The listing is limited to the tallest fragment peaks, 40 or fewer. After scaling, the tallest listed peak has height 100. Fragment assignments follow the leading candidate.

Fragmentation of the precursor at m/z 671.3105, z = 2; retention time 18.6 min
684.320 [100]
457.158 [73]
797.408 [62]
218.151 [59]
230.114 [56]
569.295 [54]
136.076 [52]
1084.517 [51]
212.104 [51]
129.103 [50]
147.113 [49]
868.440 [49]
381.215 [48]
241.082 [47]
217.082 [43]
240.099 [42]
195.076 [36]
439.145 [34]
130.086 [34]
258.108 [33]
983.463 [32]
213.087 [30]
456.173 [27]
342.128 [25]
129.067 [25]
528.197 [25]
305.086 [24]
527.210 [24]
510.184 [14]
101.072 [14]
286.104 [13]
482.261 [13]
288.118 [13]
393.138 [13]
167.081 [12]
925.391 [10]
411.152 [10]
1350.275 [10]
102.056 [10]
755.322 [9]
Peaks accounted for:
- 101.072: a1
- 102.056: immonium E
- 129.103: y1-H2O
- 130.086: y1-NH3
- 136.076: immonium Y
- 147.113: y1
- 217.082: int(TD)
- 218.151: y2
- 230.114: a2
- 240.099: b2-H2O
- 241.082: b2-NH3
- 258.108: b2
- 288.118: int(TDA)
- 342.128: b3-NH3
- 381.215: y3
- 456.173: b4-H2O
- 457.158: b4-NH3
- 482.261: y4
- 527.210: b5-H2O
- 528.197: b5-NH3
- 569.295: y5
- 684.320: y6
- 755.322: b7-H2O
- 797.408: y7
- 868.440: y8
- 983.463: y9
- 1084.517: y10
Proposed peptides: {"QETDAIDSTYAK": "99%"}
Elemental formula: C56H88N14O24 | Calculated monoisotopic mass: 1340.6096 Da | Mass error: -2.3 ppm | Matched intensity: 79% | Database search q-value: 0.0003 | Protein match: Vacuolar ATP synthase subunit E (SMACR_05215, A0A8S8ZQT9) | Position in protein: 52-63 | Measured neutral mass: 1340.606 Da

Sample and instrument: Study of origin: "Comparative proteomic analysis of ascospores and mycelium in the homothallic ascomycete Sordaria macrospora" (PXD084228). The origin of the sample is Sordaria macrospora. Experimental condition: genotype: wild type; medium: SWG medium. Cleavage enzyme: trypsin. Instrument used: Q Exactive HF. Fragmentation used: HCD.